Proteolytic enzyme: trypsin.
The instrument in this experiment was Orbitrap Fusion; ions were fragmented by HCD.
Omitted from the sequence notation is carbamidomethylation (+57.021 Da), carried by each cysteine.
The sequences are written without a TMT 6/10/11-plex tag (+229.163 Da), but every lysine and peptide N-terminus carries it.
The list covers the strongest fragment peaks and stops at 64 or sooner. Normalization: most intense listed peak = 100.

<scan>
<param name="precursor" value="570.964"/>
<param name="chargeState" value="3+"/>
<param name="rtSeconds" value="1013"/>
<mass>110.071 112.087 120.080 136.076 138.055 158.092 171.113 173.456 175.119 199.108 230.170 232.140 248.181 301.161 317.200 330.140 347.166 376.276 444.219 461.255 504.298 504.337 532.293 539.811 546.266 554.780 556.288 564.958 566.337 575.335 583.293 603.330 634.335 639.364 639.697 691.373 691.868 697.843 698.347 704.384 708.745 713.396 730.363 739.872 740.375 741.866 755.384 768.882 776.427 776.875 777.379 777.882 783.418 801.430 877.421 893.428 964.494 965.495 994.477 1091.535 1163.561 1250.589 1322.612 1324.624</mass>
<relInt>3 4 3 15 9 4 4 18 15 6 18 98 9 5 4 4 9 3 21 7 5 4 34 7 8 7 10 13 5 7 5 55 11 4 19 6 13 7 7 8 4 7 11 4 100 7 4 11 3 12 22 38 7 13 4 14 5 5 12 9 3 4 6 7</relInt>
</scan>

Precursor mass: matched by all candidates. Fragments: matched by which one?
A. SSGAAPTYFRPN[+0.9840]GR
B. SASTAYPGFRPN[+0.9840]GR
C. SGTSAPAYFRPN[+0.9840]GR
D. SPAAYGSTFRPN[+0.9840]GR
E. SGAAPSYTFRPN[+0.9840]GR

Choice A, SSGAAPTYFRPN[+0.9840]GR. Matching the b and y ions to the spectrum gives 15 for A, 10 for B, 11 for C, 11 for D and 10 for E.

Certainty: secure, 99%
Fragment ions: 740.375 b12++ | 232.140 y2 | 603.330 b5 | 532.293 b4 | 444.219 y4 | 230.170 cleaved tag | 175.119 y1 | 136.076 Imm-Y | 893.428 y7-NH3 | 564.958 parent-H2O+++ | 801.430 b7 | 994.477 y8-NH3 | 634.335 b10++ | 730.363 y6-NH3 | 768.882 b13++ | 347.166 y3 | 1091.535 y9-NH3 | 546.266 y9-NH3++ | 698.347 y13++ M+1 | 575.335 a5 | 554.780 y9++ | 783.418 b7-H2O | 697.843 y13++ | 461.255 b3 | 199.108 int. PT | 965.495 b8 M+1 | 964.494 b8 | 583.293 y5-NH3 | 504.298 a4 | 317.200 b1 | 171.113 int. PT-CO | 112.087 Imm-R-NH3 | 158.092 y1-NH3 | 330.140 y3-NH3 | 120.080 Imm-F